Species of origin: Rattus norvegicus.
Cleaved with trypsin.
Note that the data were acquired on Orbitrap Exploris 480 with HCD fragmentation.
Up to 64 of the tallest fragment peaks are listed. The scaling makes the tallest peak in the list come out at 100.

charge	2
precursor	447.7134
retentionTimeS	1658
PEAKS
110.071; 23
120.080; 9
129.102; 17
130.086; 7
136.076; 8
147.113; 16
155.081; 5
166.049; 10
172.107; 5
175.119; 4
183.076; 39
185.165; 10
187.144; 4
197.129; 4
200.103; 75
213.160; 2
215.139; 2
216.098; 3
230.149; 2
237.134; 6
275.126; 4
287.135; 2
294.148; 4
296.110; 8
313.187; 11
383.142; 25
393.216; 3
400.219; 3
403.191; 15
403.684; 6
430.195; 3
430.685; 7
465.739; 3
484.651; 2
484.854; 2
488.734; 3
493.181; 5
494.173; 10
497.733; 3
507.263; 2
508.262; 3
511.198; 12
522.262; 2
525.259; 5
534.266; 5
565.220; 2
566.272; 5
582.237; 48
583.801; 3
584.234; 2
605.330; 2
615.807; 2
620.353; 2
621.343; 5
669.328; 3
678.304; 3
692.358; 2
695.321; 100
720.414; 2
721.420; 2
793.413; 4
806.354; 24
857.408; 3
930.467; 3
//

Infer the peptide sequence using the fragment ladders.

Precursor m/z 447.7134, charge 2+, neutral mass 893.412 Da.

y-ion series, C-terminus onward, starting at 19.018 (water plus a proton):
y1 147.113: +128.095 = K
y2 296.110: +148.997 = C(+45.99)
y3 383.142: +87.032 = S
y4 511.198: +128.056 = Q
y5 582.237: +71.039 = A
y6 695.321: +113.084 = L/I
Intact peptide (MH+) less the final y ion: 199.10 = tentatively A + Q, order unknown

We read the b series from the N-terminus, starting from a proton (1.007):
b2 200.103: +199.096 = tentatively A + Q, order unknown
b3 313.187: +113.084 = L/I

Sequence with mass gaps: [199.096]LAQSC[+45.9877]K. Any L could be I.

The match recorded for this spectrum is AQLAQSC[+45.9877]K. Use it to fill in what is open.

- AQ: calculated 199.096, observed 199.096
Calculated mass 893.410 Da; observed 893.412 Da.

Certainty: 99%
Annotation: 147.113 is y(1), 296.110 is y(2), 383.142 is y(3), 511.198 is y(4), 582.237 is y(5), 695.321 is y(6), 200.103 is b(2), 313.187 is b(3), 129.102 is y(1)-H2O, 130.086 is y(1)-NH3, 494.173 is y(4)-NH3, 806.354 is y(7)-NH3, 403.191 is y(7)-H2O²⁺, 403.684 is y(7)-NH3²⁺, 183.076 is b(2)-NH3, 172.107 is a(2), 216.098 is internal-QS, 287.135 is internal-AQS, 400.219 is internal-LAQS
Apparently also in the isolation window: IVHHTSFEVM[+15.9949]K, 3+, precursor 448.57. Ions: 213.160 is b(2), 294.148 is y(2), 393.216 is y(3), 522.262 is y(4), 669.328 is y(5), 857.408 is y(7)